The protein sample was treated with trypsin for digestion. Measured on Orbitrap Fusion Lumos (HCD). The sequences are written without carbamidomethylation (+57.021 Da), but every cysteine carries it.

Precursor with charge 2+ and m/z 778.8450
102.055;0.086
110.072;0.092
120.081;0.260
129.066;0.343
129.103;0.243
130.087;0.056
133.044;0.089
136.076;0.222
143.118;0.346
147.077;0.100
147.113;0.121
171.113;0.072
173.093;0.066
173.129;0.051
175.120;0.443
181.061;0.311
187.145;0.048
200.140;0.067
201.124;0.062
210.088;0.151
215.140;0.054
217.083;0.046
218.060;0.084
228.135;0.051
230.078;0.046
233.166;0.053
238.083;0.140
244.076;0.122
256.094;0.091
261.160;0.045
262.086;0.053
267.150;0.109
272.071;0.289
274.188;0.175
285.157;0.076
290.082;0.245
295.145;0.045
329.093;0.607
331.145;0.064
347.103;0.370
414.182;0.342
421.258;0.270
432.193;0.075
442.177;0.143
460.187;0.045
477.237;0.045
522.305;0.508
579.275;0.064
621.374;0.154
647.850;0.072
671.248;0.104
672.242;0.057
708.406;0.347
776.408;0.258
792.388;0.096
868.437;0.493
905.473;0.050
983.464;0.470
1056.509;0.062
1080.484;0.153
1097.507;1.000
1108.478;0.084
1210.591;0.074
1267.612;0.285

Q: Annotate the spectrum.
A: a1 (102.055), imm. F (120.081), imm. C(cam) (133.044), internal-GI-CO (143.118), internal-GI (171.113), internal-VT-CO (173.129), y1 (175.120), internal-IN-CO (200.140), internal-VT (201.124), internal-CG (218.060), internal-IN (228.135), internal-ND (230.078), a2 (262.086), b2-H2O (272.071), y2 (274.188), internal-GIN (285.157), b2 (290.082), b3-H2O (329.093), internal-CGI (331.145), b3 (347.103), y3 (421.258), a4 (432.193), b4-H2O (442.177), b4 (460.187), y4 (522.305), y5 (621.374), b6-H2O (671.248), y6 (708.406), y7 (868.437), y8 (983.464), y9-NH3 (1080.484), y9 (1097.507), y10 (1210.591), y11 (1267.612)

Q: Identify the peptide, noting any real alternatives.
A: ECGINDCSVTFVR
Confidence: 99%

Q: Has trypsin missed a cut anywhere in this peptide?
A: Missed cleavages: none.

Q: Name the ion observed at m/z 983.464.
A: The identity of the m/z 983.464 peak is y8: the last 8 residues (DCSVTFVR), charge 1+.

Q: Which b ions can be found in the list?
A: b2, b3 and b4.

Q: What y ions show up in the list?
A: y1, y2, y3, y4, y5, y6, y7, y8, y9, y10 and y11.